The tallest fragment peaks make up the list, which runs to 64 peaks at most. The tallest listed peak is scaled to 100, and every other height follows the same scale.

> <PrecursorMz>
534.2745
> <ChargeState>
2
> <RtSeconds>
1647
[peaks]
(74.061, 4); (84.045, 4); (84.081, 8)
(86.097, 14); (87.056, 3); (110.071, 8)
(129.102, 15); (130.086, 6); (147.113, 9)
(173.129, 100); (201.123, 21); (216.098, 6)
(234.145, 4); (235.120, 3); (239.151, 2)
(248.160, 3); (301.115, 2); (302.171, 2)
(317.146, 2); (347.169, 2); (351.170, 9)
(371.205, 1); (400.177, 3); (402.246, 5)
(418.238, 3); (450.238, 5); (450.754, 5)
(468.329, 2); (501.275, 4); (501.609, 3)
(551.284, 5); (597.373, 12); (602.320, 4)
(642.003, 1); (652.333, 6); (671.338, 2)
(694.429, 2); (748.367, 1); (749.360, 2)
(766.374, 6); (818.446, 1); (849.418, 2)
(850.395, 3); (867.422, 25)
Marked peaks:
173.129	a2
867.422	y8
201.123	b2
129.102	y1-18
86.097	immonium L/I
147.113	y1
351.170	y3
84.081	immonium K-17
652.333	y6
216.098	internal TN
766.374	y7
130.086	y1-17
450.238	y4
551.284	y5
74.061	immonium T
87.056	immonium N
850.395	y8-17
248.160	y2
302.171	b3
849.418	y8-18
317.146	internal TNT
748.367	y7-18
Call: SITNTTVCTK (confidence 0.99)
Modified residues: none; Monoisotopic mass: 1066.5329 Da; Explained intensity: 77%; Backbone bonds with an ion: 8 of 9; Protein match: Splicing factor 1 (Sf1, Q64213); Protein's organism: Mus musculus; Observed mass: 1066.534 Da

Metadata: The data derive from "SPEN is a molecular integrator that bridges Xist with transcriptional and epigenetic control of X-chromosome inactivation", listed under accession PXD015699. Organism of origin: Mus musculus. The study asks how the Xist-binding protein SPEN mediates gene silencing during X-chromosome loss of activity in mouse embryos and embryonic stem cells. Proteomics after GFP-trap pull-down from nuclear extracts was used to identify protein partners of SPEN's SPOC domain. Experimental condition: material: nuclear extract; extract: GFP-trap immunoprecipitate. The digestion used trypsin. Instrument: Q Exactive HF-X, HCD.